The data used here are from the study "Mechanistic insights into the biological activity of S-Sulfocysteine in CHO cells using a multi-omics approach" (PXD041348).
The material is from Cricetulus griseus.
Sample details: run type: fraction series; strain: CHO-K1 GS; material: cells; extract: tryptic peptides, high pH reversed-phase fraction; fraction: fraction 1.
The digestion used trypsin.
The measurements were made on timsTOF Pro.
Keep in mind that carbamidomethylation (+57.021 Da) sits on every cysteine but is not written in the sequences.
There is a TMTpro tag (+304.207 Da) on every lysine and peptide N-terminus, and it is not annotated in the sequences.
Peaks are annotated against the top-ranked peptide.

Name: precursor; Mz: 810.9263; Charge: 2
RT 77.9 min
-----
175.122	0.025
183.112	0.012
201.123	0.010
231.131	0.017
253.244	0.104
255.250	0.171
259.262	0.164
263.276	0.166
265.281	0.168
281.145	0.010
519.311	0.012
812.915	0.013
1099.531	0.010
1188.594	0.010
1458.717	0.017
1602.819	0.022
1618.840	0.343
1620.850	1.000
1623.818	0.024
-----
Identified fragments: 175.12 -> y1, 1188.59 -> y10, 1620.85 -> parent
Rank 1: QLDEVVSENQR
Est. probability: 60%
Runners-up: something unlisted 40%
Precursor neutral mass: 1619.838 Da